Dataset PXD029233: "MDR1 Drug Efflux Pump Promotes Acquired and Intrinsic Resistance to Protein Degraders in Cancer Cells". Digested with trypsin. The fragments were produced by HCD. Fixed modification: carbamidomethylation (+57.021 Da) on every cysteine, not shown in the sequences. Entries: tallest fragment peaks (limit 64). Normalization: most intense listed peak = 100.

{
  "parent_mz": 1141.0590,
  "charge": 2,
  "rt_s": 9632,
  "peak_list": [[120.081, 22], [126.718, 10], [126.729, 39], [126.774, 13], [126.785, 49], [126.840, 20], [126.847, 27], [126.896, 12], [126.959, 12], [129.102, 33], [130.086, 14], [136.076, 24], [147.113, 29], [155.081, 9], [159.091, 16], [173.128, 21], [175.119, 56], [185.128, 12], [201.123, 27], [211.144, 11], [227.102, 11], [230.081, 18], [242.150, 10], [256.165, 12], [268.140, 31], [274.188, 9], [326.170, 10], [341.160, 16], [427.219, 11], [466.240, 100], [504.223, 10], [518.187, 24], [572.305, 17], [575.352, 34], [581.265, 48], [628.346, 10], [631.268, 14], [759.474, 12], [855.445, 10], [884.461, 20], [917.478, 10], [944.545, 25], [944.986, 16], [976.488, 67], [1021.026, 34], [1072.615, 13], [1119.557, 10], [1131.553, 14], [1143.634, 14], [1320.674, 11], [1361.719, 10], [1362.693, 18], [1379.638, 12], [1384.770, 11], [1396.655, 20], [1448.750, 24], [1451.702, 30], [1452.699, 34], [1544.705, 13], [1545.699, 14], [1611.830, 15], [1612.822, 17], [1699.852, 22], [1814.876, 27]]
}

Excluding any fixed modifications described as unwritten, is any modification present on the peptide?
Yes, this peptide carries oxidation on M10.

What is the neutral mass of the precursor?
2280.103 Da. Working: subtract the proton mass 1.00728 from the m/z, then multiply by 2.

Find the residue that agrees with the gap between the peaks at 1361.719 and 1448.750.
Here the gap is 87.031, a match for serine (S) with its residue mass of 87.032.

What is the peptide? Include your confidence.
SLEPGWYSAM[Oxidation]AQGQAISTLVR
Match probability: 0.90
Also possible: none close

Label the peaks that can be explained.
y1 175.12, y2 274.19, y5 575.35, y7 759.47, y9 944.55, y10 1072.62, y13 1361.72, y14 1448.75, y15 1611.83, y18++ 976.49, b2 201.12, b4 427.22, a2 173.13, internal-PGW 341.16, internal-PGWY 504.22, imm. Y 136.08, imm. W 159.09, y15 13C 1612.82